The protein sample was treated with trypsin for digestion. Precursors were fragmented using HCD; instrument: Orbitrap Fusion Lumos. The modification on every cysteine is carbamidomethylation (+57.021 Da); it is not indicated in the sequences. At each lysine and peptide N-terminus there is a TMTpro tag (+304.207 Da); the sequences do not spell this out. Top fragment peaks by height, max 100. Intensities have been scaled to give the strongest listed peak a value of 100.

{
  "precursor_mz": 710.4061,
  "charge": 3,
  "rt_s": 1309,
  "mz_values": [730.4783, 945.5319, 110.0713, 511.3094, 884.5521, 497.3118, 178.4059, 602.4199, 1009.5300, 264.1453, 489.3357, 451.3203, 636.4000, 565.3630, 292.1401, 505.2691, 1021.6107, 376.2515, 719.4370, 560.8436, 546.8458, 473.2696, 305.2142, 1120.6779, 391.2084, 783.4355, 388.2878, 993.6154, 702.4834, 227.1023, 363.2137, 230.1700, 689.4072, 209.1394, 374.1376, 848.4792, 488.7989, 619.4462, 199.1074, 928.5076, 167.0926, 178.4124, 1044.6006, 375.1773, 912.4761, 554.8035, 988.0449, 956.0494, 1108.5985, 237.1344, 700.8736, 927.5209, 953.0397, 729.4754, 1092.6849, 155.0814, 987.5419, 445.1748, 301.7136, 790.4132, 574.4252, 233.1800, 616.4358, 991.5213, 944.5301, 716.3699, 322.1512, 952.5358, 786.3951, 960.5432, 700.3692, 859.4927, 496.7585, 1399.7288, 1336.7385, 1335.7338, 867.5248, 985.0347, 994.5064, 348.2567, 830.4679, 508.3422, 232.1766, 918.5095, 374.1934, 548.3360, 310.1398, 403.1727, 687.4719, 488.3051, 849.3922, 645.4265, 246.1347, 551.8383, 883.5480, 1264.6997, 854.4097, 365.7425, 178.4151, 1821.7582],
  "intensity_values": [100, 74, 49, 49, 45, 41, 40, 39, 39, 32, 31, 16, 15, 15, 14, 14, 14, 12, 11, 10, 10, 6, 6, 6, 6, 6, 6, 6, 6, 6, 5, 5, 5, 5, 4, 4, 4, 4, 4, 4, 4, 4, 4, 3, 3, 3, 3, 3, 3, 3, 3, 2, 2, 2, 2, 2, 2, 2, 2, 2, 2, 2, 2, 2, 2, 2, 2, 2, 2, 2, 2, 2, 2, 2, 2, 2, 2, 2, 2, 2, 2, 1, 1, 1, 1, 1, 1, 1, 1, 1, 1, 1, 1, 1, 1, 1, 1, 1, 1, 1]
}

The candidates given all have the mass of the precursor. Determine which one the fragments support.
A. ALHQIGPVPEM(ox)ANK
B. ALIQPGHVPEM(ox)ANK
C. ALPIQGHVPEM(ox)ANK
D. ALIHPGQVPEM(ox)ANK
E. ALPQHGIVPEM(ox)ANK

B
Matched b and y ions stand at 16 for A, 20 for B, 16 for C, 16 for D and 15 for E.

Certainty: high
Peak annotations: 451.32 (y1) | 565.36 (y2) | 636.40 (y3) | 783.44 (y4) | 912.48 (y5) | 1009.53 (y6) | 505.27 (y6++) | 1108.60 (y7) | 554.80 (y7++) | 1399.73 (y10) | 700.37 (y10++) | 376.25 (b1) | 489.34 (b2) | 602.42 (b3) | 730.48 (b4) | 884.55 (b6) | 1021.61 (b7) | 511.31 (b7++) | 1120.68 (b8) | 560.84 (b8++) | 548.34 (y2-NH3) | 719.44 (y4-CH4SO) | 848.48 (y5-CH4SO) | 945.53 (y6-CH4SO) | 991.52 (y6-H2O) | 473.27 (y6-CH4SO++) | 496.76 (y6-NH3++) | 1044.60 (y7-CH4SO) | 1335.73 (y10-CH4SO) | 867.52 (b6-NH3) | 551.84 (b8-H2O++) | 348.26 (a1) | 574.43 (a3) | 702.48 (a4) | 993.62 (a7) | 1092.68 (a8) | 155.08 (int(PG)) | 199.11 (int(PE-CO)) | 209.14 (int(HV-CO)) | 227.10 (int(PE)) | 237.13 (int(HV)) | 292.14 (int(PGH)) | 374.14 (int(PEM(ox))) | 391.21 (int(PGHV)) | 445.17 (int(PEM(ox)A)) | 110.07 (H immonium) | 305.21 (whole tag) | 700.87 (y10++ iso1) | 1336.74 (y10-CH4SO iso1)